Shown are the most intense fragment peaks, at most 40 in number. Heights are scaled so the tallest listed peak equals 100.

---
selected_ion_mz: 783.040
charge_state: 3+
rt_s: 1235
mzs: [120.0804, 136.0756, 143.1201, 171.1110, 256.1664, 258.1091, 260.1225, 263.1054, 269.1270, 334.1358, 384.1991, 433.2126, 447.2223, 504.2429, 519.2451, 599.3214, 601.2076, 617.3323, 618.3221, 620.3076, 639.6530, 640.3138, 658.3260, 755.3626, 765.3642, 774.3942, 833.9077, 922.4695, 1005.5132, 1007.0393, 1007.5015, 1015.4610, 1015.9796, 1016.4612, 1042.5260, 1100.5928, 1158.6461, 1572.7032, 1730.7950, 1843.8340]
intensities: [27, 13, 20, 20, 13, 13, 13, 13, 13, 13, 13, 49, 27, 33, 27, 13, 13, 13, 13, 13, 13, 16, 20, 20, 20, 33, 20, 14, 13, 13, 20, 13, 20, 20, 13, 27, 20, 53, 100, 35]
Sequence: AVFDALGTPM(ox)SNKYSEGYPGAR (prob. 0.90)
Modified residues: oxidation on M10; Molecular formula: C103H155N27O34S; Explained intensity: 50%; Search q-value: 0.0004; Precursor neutral mass: 2346.098 Da; Order not shown by the fragments: A1-V2, G7-T8, P9-E16, G17-R22
Annotation:
m/z 620.3076: y6
m/z 1572.7032: y14
m/z 1730.7950: y16
m/z 1843.8340: y17
m/z 1015.4610: y19(2+)
m/z 171.1110: b2
m/z 433.2126: b4
m/z 504.2429: b5
m/z 617.3323: b6
m/z 599.3214: b6-H2O
m/z 143.1201: a2
m/z 334.1358: int. FDA
m/z 447.2223: int. FDAL
m/z 120.0804: immonium F
m/z 136.0756: immonium Y

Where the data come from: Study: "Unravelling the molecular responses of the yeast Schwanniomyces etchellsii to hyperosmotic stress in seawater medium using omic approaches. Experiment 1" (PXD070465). The sample: organism: Schwanniomyces etchellsii; strain: CECT 11406; material: yeast cells. The sample was digested using trypsin. Acquired on TripleTOF 6600+.